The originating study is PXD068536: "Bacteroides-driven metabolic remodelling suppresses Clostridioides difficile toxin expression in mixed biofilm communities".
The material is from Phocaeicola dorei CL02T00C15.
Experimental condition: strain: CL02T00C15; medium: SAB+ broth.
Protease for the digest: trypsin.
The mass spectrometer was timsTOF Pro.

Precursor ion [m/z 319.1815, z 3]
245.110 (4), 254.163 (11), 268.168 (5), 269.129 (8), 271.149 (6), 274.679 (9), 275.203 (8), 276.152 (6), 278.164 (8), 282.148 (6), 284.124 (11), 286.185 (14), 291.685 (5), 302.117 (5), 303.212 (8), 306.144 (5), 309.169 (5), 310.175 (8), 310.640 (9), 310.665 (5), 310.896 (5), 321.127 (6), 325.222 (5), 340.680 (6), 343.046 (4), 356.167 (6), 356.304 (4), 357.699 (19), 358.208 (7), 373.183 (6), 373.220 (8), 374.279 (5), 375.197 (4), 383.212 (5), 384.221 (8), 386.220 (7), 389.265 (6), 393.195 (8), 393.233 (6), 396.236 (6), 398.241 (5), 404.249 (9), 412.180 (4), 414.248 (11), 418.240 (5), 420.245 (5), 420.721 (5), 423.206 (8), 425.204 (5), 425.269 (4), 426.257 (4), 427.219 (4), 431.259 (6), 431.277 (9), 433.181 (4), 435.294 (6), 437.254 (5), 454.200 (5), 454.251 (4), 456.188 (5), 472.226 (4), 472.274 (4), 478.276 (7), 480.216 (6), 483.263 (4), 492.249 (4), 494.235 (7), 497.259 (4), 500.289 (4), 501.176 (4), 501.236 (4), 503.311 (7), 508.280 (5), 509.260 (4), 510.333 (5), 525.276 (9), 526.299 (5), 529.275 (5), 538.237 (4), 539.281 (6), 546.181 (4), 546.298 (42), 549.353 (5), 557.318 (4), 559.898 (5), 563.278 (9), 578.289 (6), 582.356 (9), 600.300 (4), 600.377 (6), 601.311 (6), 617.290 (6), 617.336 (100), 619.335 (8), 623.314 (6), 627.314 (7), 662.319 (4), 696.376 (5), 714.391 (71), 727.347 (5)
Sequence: IGAPADQKR (99%)
Modifications: none; Molecular formula: C40H70N14O13; Mass error: -2.1 ppm; Source protein: Large ribosomal subunit protein uL30 (rpmD, A0A5C6KWX1); Species: Phocaeicola dorei; Neutral mass: 954.523 Da
Annotation: {"y5": 617.336, "y6": 714.391, "y4": 546.298, "y6++": 357.699, "y2-NH3": 286.185, "int. PAD": 284.124, "y3-NH3": 414.248, "b6": 525.276, "y3": 431.277, "y2": 303.212, "y6-H2O": 696.376, "y5++": 309.169, "y4-NH3": 529.275, "y5-NH3": 600.300, "int. PADQ": 412.180}